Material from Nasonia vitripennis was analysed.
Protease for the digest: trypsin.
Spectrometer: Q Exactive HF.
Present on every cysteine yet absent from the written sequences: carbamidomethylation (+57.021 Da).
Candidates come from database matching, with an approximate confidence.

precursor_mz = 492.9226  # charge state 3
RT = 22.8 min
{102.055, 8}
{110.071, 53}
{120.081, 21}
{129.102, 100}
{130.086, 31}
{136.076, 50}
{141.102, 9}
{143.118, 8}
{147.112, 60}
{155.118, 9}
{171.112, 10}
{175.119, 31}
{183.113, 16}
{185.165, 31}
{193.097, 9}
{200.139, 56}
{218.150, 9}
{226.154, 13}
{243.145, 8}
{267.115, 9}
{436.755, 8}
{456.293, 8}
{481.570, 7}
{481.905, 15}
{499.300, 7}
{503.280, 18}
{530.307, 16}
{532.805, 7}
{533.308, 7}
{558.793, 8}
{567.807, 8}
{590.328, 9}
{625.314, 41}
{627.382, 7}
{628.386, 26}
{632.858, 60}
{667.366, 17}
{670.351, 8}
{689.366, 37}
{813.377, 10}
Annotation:
imm E	102.055
y1-H2O	129.102
y1-NH3	130.086
y1	147.112
a2	200.139
y2	218.150
y9++	503.280
y10-H2O++	558.793
y10++	567.807
y11++	625.314
Top hit: NIDESTKEIQTAK
Chance of being right: 0.90
Modifications: none | Elemental formula: C61H105N17O25 | Calculated mass: 1475.7468 Da | Matched intensity: 39% | Protein match: Tektin (100117356, A0A7M7H5I6) | Precursor neutral mass: 1475.746 Da | Order not shown by the fragments: N1-I2, S5-T11